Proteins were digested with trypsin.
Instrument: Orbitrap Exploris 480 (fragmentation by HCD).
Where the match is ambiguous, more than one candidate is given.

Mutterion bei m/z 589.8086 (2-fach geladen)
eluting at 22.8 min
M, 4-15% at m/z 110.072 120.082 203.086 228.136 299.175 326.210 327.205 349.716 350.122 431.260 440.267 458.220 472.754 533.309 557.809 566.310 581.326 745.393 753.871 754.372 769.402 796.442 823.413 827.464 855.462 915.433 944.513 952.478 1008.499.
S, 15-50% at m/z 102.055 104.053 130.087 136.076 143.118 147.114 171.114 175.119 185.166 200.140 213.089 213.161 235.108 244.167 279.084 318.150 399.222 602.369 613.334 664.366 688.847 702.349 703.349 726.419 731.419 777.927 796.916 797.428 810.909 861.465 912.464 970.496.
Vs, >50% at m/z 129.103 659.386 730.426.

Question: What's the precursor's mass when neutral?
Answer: 1177.603 Da, found by subtracting 1.00728 from the m/z and multiplying the difference by 2.

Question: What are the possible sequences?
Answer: GIM[Oxidation]MAGGGSLLR (very high)

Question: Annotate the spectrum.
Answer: 659.386 (y7), 730.426 (y8), 861.465 (y9), 318.150 (b3), 143.118 (a2), 175.119 (y1), 104.053 (imm(M)), 171.114 (b2), 602.369 (y6), 350.122 (int M[Oxidation]MA), 1008.499 (y10), 557.809 (precursor-CH4SO(2+))
Probably co-isolated: VIRDELEDSYRLMK, 3+, precursor 589.65. Ions: 147.114 (y1), 213.161 (b2), 613.334 (b5), 726.419 (b6), 855.462 (b7), 912.464 (y7)